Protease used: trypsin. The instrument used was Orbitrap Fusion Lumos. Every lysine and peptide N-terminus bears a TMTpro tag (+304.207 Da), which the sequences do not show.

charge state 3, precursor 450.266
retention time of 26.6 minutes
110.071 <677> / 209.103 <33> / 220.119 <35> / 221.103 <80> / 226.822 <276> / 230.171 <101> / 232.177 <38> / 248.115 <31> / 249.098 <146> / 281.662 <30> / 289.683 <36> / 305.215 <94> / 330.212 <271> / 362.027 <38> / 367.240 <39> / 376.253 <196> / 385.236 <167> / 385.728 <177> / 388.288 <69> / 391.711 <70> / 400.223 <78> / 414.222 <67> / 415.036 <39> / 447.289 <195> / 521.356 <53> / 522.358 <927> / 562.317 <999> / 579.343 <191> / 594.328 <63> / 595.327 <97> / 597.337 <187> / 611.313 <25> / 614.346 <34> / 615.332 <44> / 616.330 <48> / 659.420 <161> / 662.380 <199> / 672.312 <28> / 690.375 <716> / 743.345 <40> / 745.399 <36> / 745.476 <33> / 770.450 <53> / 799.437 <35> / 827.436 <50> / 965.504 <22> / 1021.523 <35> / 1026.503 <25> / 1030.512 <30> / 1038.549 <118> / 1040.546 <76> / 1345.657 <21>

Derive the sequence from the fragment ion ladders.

The precursor at m/z 450.266 with charge 3+ has a neutral mass of 1347.776 Da.

b ladder, starting at 1.007 for a proton, read from the N-terminus:
b1 376.253: +375.246 = A with the terminal +304.21
b2 447.289: +71.036 = A
b3 562.317: +115.028 = D
b4 690.375: +128.058 = Q
b5 827.436: +137.061 = H
Going from the last b ion to the whole peptide (MH+ minus water): 503.34 = possibly A + K(+304.21) (order not shown)

Reading, N- to C-terminus: AADQH<503.34> (unresolved stretches are given as masses).

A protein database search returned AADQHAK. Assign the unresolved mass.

503.34: AK(tmtpro), 503.339 by calculation
The whole peptide comes to 1347.776 Da, against 1347.776 measured.

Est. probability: 95%
Annotation: 110.071 [Imm-H] | 209.103 [internal HA] | 305.215 [whole tag] | 330.212 [y3(2+)] | 376.253 [b1] | 385.728 [y4-17(2+)] | 414.222 [b5(2+)] | 447.289 [b2] | 522.358 [y2] | 562.317 [b3] | 659.420 [y3] | 662.380 [a4] | 690.375 [b4] | 770.450 [y4-17] | 799.437 [a5] | 827.436 [b5]